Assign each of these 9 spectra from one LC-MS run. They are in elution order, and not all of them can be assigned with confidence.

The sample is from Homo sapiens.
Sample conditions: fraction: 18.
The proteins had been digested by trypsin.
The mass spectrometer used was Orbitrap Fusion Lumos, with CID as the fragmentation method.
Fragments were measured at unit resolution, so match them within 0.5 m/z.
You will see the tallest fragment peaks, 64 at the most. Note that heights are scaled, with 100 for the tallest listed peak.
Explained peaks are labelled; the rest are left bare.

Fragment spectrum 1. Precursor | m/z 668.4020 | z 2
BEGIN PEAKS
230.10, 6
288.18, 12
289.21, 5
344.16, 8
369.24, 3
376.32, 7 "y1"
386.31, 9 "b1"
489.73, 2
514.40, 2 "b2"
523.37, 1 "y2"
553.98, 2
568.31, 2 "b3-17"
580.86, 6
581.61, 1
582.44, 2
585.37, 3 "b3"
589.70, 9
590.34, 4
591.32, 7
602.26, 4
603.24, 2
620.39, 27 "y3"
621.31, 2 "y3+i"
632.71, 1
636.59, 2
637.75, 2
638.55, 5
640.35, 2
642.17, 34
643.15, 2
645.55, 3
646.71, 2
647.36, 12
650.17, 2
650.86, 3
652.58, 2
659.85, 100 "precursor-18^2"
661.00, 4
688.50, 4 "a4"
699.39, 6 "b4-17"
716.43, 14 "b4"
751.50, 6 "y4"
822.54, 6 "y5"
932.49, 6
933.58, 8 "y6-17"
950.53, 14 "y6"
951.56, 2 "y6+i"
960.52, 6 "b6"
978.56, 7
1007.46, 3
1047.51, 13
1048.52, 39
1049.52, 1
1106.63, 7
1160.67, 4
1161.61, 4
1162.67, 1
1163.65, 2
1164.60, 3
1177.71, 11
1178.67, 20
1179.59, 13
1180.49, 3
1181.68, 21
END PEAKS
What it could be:
1) (+229.16)-RQAMPFK(+229.16) (confident, 99%)
Theoretical neutral mass: 1334.7899 Da
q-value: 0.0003
Protein: Large ribosomal subunit protein eL14 (RPL14, P50914)
Residues the ladder does not order: none

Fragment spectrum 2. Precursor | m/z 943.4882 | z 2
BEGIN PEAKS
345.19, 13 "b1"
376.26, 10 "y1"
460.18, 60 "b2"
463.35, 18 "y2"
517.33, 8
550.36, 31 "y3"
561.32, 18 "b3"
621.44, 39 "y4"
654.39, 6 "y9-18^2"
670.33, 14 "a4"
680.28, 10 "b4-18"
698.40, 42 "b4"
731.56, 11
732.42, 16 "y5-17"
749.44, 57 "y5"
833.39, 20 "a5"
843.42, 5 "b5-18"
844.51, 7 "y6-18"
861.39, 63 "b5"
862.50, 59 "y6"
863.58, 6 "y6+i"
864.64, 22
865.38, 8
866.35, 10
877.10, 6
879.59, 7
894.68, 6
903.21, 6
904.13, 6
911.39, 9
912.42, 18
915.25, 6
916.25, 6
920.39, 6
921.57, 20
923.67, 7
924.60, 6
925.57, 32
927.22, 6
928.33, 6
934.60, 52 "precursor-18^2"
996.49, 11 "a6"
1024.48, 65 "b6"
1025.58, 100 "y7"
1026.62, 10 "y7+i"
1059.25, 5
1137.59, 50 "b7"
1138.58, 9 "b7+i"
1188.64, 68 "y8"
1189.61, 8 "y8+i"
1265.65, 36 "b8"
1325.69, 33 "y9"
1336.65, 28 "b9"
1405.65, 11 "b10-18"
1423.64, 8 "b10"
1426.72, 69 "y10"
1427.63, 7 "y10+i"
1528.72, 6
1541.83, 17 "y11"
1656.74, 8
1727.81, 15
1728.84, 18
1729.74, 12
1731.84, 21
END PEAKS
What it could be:
1) (+229.16)-DDTHYYIQASSK(+229.16) (confident, 99%)
Theoretical neutral mass: 1884.9623 Da
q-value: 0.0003
Protein: Pleckstrin-2 (PLEK2, Q9NYT0)
Residues the ladder does not order: none

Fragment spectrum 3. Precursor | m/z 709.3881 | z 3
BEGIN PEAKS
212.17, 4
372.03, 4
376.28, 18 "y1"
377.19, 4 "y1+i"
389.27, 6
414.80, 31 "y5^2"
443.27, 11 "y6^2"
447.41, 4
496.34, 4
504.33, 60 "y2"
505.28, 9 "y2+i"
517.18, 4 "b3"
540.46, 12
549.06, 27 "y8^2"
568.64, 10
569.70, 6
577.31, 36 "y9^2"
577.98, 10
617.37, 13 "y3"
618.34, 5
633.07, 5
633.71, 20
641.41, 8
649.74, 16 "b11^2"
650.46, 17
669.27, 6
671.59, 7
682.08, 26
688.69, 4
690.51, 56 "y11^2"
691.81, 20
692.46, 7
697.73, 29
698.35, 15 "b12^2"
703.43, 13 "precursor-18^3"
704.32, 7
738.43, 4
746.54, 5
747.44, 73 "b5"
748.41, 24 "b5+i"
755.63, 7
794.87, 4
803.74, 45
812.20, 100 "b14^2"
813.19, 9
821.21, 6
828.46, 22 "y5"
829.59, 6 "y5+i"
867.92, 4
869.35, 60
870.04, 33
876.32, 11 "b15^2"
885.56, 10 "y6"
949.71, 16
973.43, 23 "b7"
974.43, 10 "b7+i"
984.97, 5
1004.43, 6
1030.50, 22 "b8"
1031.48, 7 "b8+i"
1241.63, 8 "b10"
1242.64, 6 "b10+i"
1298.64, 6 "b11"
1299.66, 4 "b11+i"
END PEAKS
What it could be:
1) (+229.16)-SSITEPEGPNGPNIQK(+229.16) (confident, 99%)
Theoretical neutral mass: 2125.1421 Da
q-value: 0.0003
Protein: Apoptosis-stimulating of p53 protein 2 (TP53BP2, Q13625)
Residues the ladder does not order: S1-I3, T4-E5, P6-E7, P9-N10

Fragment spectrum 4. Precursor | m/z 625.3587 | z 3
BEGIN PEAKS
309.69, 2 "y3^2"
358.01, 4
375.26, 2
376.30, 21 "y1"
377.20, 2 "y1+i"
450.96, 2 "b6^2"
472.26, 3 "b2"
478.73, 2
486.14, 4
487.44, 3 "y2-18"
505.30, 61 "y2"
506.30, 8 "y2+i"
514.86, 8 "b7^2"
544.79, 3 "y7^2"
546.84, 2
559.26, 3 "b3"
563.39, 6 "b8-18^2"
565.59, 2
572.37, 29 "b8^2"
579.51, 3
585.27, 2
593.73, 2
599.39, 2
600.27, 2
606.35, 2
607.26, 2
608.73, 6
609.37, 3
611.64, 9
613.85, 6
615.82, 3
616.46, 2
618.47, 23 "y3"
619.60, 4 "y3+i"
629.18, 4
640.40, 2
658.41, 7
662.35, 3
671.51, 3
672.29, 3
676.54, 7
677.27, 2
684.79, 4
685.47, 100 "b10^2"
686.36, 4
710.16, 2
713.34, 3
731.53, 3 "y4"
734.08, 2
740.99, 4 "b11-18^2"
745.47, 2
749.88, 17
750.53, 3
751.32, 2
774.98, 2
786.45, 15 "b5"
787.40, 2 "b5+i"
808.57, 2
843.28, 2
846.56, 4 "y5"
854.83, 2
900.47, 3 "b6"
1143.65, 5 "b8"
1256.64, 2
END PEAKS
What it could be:
1) (+229.16)-ELSVQNQDLIEK(+229.16) (confident, 99%)
Theoretical neutral mass: 1873.0562 Da
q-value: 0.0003
Protein: Centrosomal protein of 85 kDa (CEP85, Q6P2H3)
Residues the ladder does not order: E1-L2, V4-Q5

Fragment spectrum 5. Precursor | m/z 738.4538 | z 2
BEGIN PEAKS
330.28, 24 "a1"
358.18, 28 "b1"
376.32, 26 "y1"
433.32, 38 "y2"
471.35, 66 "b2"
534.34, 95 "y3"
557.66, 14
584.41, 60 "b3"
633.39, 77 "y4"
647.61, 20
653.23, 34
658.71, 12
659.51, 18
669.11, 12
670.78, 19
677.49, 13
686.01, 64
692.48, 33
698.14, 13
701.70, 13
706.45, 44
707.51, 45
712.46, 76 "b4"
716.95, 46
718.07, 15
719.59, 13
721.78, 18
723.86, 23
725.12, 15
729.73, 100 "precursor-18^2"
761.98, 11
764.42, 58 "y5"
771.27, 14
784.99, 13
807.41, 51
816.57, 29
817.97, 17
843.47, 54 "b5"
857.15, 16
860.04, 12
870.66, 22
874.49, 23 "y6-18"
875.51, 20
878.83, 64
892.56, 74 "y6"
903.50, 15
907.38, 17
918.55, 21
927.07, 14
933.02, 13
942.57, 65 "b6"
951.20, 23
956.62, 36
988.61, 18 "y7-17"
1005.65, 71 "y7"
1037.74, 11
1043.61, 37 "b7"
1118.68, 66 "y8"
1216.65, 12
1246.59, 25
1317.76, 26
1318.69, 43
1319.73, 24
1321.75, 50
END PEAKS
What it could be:
1) (+229.16)-QLLQMVTGK(+229.16) (confident, 99%)
Theoretical neutral mass: 1474.8947 Da
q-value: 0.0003
Protein: Sentrin-specific protease 1 (SENP1, Q9P0U3)
Residues the ladder does not order: none

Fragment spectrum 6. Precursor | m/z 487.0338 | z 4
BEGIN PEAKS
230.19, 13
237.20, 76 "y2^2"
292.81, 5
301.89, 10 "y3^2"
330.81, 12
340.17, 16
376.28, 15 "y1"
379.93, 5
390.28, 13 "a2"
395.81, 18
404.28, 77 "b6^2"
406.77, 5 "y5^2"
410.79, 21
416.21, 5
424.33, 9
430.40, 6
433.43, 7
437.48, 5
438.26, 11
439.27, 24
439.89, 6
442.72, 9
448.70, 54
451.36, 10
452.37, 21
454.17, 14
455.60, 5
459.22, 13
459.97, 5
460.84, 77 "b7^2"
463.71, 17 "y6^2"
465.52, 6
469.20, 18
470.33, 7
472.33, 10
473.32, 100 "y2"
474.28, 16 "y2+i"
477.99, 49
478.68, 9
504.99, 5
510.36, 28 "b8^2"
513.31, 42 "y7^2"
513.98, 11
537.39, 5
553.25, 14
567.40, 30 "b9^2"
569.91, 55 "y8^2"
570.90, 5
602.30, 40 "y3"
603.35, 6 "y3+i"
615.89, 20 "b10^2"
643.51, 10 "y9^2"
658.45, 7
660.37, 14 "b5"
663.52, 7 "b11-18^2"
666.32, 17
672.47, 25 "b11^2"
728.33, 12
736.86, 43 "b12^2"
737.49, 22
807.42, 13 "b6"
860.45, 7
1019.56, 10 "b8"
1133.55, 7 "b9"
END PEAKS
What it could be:
1) (+229.16)-STAGNFLVNPLEPK(+229.16) (confident, 99%)
Theoretical neutral mass: 1944.1086 Da
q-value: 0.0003
Protein: SRSF protein kinase 1 (SRPK1, Q96SB4)
Residues the ladder does not order: S1-N5

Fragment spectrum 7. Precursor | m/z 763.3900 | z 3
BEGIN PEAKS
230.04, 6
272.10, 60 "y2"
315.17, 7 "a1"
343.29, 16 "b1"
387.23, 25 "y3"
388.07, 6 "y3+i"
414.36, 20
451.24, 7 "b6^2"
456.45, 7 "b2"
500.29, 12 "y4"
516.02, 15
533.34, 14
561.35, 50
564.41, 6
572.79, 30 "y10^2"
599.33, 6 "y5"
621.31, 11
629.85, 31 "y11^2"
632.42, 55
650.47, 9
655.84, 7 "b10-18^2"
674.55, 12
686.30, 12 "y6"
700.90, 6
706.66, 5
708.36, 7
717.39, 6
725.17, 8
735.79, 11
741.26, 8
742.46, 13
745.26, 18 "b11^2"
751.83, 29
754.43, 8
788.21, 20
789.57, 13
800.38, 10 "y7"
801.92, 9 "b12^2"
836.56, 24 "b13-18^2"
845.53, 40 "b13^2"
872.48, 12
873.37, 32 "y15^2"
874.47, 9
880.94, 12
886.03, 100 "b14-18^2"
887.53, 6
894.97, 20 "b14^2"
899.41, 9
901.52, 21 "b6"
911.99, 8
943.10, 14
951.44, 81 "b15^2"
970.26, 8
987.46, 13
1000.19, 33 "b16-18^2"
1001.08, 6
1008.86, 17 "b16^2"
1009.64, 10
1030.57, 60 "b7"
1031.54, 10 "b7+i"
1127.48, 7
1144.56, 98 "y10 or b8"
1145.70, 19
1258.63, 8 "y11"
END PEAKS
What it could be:
1) (+229.16)-LLSMNLENPSC(+57.02)NSVLDPR (confident, 99%)
Theoretical neutral mass: 2287.1503 Da
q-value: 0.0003
Protein: Proto-oncogene c-Rel (REL, Q04864)
Residues the ladder does not order: M4-L6, P9-C11, P17-R18

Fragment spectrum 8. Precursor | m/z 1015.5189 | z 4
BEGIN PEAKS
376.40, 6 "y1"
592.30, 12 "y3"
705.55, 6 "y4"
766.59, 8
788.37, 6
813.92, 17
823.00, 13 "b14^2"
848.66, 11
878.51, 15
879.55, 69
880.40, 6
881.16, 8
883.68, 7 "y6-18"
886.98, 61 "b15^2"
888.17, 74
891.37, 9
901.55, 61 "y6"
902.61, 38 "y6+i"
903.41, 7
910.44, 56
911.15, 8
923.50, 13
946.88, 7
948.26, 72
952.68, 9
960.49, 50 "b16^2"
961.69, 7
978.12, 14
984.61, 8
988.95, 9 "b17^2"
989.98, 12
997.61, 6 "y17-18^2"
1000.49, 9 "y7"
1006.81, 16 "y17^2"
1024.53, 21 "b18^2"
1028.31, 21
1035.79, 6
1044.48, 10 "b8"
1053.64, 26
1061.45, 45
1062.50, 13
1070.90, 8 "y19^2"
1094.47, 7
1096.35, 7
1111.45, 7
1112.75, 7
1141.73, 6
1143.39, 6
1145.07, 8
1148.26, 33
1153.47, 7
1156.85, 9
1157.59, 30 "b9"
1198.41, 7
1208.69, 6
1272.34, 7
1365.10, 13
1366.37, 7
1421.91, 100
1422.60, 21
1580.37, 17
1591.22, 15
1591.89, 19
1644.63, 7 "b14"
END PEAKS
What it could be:
1) (+229.16)-NGQESGLEIGTDTIQFGAPASNGNENEVVPVLSEK(+229.16) (fairly confident, 90%)
Theoretical neutral mass: 4058.0486 Da
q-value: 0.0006
Protein: Protein PRRC2C (PRRC2C, Q9Y520)
Residues the ladder does not order: N1-E8, G10-I14, P19-V28, P30-V31, S33-E34

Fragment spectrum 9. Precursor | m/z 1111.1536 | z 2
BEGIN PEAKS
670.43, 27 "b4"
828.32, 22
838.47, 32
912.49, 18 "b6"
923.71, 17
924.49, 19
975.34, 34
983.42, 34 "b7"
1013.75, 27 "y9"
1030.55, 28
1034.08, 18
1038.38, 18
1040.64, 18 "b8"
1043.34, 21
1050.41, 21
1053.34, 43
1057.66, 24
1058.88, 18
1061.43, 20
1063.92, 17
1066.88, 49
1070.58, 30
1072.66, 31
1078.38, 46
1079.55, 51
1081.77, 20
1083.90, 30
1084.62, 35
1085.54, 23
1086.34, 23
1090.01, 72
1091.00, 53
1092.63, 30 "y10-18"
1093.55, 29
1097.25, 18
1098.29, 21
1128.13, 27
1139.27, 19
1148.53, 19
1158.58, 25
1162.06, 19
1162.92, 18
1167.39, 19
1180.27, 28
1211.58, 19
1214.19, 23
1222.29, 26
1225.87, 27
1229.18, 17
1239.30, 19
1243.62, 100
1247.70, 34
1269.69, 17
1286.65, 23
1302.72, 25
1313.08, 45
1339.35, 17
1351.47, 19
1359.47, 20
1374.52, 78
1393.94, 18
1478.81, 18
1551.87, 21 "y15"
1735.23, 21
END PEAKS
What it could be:
1) (+229.16)-VLLDIEAGAPVLLIPESSR (tentative, 60%)